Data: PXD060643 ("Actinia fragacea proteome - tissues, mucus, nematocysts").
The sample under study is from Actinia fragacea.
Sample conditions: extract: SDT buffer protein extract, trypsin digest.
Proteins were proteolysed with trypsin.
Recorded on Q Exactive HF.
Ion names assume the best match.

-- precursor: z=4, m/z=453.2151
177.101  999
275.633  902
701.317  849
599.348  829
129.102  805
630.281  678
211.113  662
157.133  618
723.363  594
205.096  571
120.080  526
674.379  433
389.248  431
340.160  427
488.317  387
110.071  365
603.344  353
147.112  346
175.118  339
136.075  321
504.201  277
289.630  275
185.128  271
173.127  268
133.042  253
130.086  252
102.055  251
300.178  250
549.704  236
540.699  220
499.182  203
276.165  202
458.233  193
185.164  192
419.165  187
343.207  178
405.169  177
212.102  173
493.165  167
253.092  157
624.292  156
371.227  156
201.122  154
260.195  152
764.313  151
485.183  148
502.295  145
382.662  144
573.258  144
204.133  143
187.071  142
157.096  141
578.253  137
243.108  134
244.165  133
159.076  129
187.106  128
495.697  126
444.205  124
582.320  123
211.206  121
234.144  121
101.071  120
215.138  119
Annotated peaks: 101.071 (immonium Q) | 110.071 (immonium H) | 129.102 (y1-H2O) | 130.086 (y1-NH3) | 133.042 (immonium C(cam)) | 147.112 (y1) | 173.127 (a2) | 201.122 (b2) | 260.195 (y2) | 300.178 (y5^2+) | 340.160 (PNQ internal) | 371.227 (y3-NH3) | 419.165 (b7^2+) | 499.182 (b8^2+) | 502.295 (y4) | 540.699 (b9-H2O^2+) | 549.704 (b9^2+) | 582.320 (y5-NH3) | 599.348 (y5)
Peptide matches:
* LSC(cam)HDSHC(cam)TLPNQIK: high
PTMs: carbamidomethylation on C3 and carbamidomethylation on C8
Formula: C74H120N24O25S2
Monoisotopic mass: 1808.8298 Da
Matched intensity: 29%
Cleavages seen: 8 of 14
Protein match: Uncharacterized protein LOC116287609 (LOC116287609, A0A6P8HCB1)
Position in protein: 638-652
Neutral mass: 1808.831 Da
Order not fixed by the main ion series: L1-S2, C3-H7, N12-Q13